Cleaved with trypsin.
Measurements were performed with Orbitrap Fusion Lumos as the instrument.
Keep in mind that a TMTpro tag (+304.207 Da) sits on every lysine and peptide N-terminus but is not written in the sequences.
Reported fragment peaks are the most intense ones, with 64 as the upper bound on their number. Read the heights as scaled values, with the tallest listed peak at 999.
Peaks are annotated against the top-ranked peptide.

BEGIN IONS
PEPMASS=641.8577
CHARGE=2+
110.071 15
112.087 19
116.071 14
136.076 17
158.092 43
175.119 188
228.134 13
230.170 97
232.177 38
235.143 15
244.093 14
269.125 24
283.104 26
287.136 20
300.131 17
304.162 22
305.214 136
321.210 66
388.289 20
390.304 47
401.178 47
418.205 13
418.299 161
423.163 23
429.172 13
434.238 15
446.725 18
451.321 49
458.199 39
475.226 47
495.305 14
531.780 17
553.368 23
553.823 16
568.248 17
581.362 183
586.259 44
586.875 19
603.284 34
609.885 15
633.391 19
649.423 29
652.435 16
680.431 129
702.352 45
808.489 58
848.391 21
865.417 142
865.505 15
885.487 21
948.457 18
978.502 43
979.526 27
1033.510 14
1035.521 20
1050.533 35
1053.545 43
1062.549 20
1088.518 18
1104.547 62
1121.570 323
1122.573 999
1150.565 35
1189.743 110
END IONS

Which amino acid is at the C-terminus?
R = arginine.

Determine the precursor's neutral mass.
Applying (m/z − 1.00728) × 2 yields 1281.701 Da.

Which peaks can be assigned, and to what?
175.12: y1 +R | 304.16: y2 +E | 418.21: y3 +N | 475.23: y4 +G | 603.28: y5 +Q | 702.35: y6 +V | 865.42: y7 +Y | 418.30: b1 +L | 581.36: b2 +Y | 680.43: b3 +V | 808.49: b4 +Q | 865.51: b5 +G | 158.09: y1-NH3 | 287.14: y2-NH3 | 401.18: y3-NH3 | 458.20: y4-NH3 | 586.26: y5-NH3 | 848.39: y7-NH3 | 390.30: a1 | 553.37: a2 | 652.44: a3 | 300.13: int QGN | 429.17: int QGNE | 112.09: imm(R-NH3) | 136.08: imm(Y) | 305.21: whole tag

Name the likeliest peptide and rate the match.
LYVQGNER
Conf.: secure

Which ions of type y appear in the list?
y1, y2, y3, y4, y5, y6 and y7.

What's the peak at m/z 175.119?
Ion: y1. m/z: 175.119. Corresponds to the last residue (R), charge 1+.

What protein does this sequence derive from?
Collagen alpha-1(IV) chain (Col4a1, P02463), residues 1474 to 1481.